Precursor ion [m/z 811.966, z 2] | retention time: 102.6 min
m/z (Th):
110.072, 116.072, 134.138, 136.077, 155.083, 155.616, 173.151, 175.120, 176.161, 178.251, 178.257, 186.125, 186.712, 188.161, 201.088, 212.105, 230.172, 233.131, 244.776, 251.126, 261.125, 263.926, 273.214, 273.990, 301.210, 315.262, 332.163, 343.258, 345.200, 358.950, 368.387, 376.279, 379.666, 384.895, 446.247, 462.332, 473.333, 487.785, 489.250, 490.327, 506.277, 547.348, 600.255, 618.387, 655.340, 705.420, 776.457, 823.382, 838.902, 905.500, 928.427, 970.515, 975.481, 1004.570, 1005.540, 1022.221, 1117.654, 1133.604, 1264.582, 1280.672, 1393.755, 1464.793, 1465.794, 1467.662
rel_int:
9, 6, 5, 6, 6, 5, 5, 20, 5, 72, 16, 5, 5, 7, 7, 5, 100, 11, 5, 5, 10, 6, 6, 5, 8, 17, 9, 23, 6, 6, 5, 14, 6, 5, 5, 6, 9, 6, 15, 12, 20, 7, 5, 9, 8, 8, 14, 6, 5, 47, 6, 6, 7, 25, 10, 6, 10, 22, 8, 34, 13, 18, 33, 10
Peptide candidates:
* [+229.1629]-LFGASAEVLPYAR [0.99]
Mods: a TMT 6/10/11-plex tag on the N-terminus; Elemental formula: C73[13C]4H120N17[15N]O20; Calculated mass: 1621.9031 Da; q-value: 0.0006; Source protein: Multidrug export protein MepA (Dhaf_1652, B8FPH3); Species: Desulfitobacterium hafniense; Precursor neutral mass: 1621.917 Da
Matched peaks:
230.172,whole tag
905.500,b7
1280.672,y12
1004.570,b8
343.258,b1
1133.604,y11
175.120,y1
506.277,y4
315.262,a1
489.250,y4-NH3
776.457,b6
490.327,b2
1005.540,y9
1117.654,b9
332.163,PYA internal
618.387,b4
705.420,b5
547.348,b3
462.332,a2
136.077,imm. Y

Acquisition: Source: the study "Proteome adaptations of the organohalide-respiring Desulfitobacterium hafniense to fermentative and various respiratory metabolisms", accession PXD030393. Sample origin: Desulfitobacterium hafniense DCB-2. Sample conditions: strain: DCB-2; material: cells; extract: OFF-Gel peptide fraction; fraction: 07. Protease for the digest: trypsin. Spectra were recorded on Orbitrap Fusion Lumos using HCD fragmentation.